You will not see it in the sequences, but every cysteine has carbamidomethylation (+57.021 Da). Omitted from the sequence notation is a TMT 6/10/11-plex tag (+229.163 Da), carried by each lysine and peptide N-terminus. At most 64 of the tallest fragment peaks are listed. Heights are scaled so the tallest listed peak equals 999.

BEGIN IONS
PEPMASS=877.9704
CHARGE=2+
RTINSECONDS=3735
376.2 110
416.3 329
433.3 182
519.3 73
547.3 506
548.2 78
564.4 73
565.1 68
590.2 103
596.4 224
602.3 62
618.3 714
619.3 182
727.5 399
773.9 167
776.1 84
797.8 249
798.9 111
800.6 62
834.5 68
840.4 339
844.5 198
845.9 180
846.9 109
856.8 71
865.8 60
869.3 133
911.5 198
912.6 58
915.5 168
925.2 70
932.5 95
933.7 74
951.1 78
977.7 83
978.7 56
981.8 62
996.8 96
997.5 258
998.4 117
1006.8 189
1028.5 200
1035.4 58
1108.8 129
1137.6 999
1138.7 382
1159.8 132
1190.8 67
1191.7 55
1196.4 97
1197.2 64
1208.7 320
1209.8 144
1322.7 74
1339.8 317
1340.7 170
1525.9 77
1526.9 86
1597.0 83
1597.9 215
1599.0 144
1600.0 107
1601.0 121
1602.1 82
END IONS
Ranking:
1. WMAPEAIMYGK 99%
Mods: only the fixed ones
Molecular formula: C76[13C]8H129N15[15N]2O19S2
Theoretical neutral mass: 1753.9301 Da
Explained intensity: 62%
Bonds covered: 9 of 10
Taxon: Homo sapiens
Peak annotations:
376.2 → y1
416.3 → b1
433.3 → y2
519.3 → a2
547.3 → b2
548.2 → b2 M+1
590.2 → a3
596.4 → y3
618.3 → b3
619.3 → b3 M+1
727.5 → y4
840.4 → y5
844.5 → b5
869.3 → p-18^2
911.5 → y6
912.6 → y6 M+1
915.5 → b6
1028.5 → b7
1137.6 → y8
1138.7 → y8 M+1
1190.8 → y9-18
1208.7 → y9
1209.8 → y9 M+1
1339.8 → y10
1340.7 → y10 M+1

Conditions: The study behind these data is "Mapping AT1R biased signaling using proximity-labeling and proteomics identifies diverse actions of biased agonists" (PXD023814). The origin of the sample is Homo sapiens. Digestion enzyme: trypsin. These are CID spectra. Low-resolution MS/MS; allow 0.5 m/z on fragment masses.